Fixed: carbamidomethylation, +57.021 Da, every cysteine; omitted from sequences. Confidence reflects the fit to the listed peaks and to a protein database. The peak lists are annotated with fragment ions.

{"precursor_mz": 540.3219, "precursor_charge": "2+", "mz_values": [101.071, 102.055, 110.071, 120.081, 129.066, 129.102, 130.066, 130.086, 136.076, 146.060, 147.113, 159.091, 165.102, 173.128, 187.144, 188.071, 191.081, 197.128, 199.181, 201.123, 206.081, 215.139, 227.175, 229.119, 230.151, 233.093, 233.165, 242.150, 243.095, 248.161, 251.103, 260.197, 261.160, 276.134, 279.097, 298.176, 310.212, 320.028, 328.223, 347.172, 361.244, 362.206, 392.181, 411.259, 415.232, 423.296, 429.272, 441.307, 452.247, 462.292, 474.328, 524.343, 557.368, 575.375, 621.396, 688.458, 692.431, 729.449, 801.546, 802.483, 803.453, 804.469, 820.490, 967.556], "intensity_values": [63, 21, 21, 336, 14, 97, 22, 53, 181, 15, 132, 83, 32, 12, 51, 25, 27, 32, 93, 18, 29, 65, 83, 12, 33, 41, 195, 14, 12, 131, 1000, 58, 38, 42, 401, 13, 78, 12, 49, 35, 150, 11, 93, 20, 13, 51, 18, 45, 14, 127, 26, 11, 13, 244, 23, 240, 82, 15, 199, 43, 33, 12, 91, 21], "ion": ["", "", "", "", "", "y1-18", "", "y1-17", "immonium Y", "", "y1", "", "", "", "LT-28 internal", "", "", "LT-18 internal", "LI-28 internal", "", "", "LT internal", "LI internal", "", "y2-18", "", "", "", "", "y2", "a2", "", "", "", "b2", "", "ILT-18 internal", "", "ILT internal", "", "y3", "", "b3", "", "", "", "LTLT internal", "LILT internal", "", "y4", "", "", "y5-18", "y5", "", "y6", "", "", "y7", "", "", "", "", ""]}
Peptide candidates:
1) DYLILTLTK, 99%
Calculated mass: 1078.6274 Da
Precursor mass error: +1.7 ppm
Bond coverage: 7 of 8
Protein: Phosphatidylinositol 3,4,5-trisphosphate 3-phosphatase and dual-specificity protein phosphatase PTEN (ptena, A0A8M1PHN1)
Location: 365-373
Residues whose order the peaks leave open: D1-Y2

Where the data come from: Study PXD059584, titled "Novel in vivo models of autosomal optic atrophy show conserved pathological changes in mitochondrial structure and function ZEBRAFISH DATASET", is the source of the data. This one is from Danio rerio. Experimental condition: material: larval heads. Proteins were subjected to digestion with trypsin. MS/MS acquired on Q Exactive. Processing: isotope clusters collapsed and converted to charge 1; other peaks left as measured.